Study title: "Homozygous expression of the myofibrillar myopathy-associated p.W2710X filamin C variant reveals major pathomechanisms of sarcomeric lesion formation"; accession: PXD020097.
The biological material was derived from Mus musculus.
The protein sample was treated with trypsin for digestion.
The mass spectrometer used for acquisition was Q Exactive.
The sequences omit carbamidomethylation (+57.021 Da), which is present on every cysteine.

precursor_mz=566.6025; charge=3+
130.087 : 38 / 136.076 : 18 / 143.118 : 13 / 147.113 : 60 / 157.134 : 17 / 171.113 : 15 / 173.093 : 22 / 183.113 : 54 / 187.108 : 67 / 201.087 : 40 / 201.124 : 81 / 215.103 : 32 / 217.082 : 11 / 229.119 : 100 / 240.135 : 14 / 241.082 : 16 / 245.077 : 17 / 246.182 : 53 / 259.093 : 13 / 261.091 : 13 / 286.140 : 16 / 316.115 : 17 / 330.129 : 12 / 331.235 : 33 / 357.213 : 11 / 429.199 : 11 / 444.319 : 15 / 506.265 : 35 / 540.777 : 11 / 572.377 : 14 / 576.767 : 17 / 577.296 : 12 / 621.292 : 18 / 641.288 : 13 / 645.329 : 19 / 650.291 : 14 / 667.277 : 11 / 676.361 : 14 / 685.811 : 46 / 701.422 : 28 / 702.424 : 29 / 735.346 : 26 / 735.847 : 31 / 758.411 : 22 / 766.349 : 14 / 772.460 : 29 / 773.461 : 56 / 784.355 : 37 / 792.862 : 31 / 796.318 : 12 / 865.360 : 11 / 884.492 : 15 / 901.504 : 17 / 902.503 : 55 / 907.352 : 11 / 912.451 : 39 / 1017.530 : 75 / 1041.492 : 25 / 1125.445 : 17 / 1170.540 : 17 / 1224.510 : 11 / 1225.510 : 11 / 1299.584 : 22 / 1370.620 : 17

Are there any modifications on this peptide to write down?
Negative.

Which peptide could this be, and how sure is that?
{"IDVAEEEKYDMEVK": "very strong, 99%"}

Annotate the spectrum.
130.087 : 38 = y1-NH3 / 136.076 : 18 = Imm-Y / 143.118 : 13 = internal VA-CO / 147.113 : 60 = y1 / 157.134 : 17 = n/a / 171.113 : 15 = internal VA / 173.093 : 22 = internal AE-CO / 183.113 : 54 = n/a / 187.108 : 67 = internal DV-CO / 201.087 : 40 = internal AE / 201.124 : 81 = a2 / 215.103 : 32 = internal DV / 217.082 : 11 = n/a / 229.119 : 100 = b2 / 240.135 : 14 = n/a / 241.082 : 16 = internal EE-H2O / 245.077 : 17 = n/a / 246.182 : 53 = y2 / 259.093 : 13 = internal EE / 261.091 : 13 = internal ME / 286.140 : 16 = internal DVA / 316.115 : 17 = n/a / 330.129 : 12 = internal AEE / 331.235 : 33 = n/a / 357.213 : 11 = y3-H2O / 429.199 : 11 = n/a / 444.319 : 15 = n/a / 506.265 : 35 = y4 / 540.777 : 11 = n/a / 572.377 : 14 = n/a / 576.767 : 17 = y9-H2O++ / 577.296 : 12 = n/a / 621.292 : 18 = y5 / 641.288 : 13 = y10-H2O++ / 645.329 : 19 = n/a / 650.291 : 14 = y10++ / 667.277 : 11 = n/a / 676.361 : 14 = n/a / 685.811 : 46 = y11++ / 701.422 : 28 = n/a / 702.424 : 29 = n/a / 735.346 : 26 = y12++ / 735.847 : 31 = y12++ isotope / 758.411 : 22 = n/a / 766.349 : 14 = y6-H2O / 772.460 : 29 = n/a / 773.461 : 56 = n/a / 784.355 : 37 = y6 / 792.862 : 31 = y13++ / 796.318 : 12 = n/a / 865.360 : 11 = n/a / 884.492 : 15 = n/a / 901.504 : 17 = n/a / 902.503 : 55 = n/a / 907.352 : 11 = n/a / 912.451 : 39 = y7 / 1017.530 : 75 = n/a / 1041.492 : 25 = y8 / 1125.445 : 17 = n/a / 1170.540 : 17 = y9 / 1224.510 : 11 = n/a / 1225.510 : 11 = n/a / 1299.584 : 22 = y10 / 1370.620 : 17 = y11
Apparently also in the isolation window: LDEAEQLALK, charge 2, m/z 565.31; its peaks: 331.235 -> y3; 429.199 -> b4; 444.319 -> y4; 572.377 -> y5; 701.422 -> y6; 772.460 -> y7; 901.504 -> y8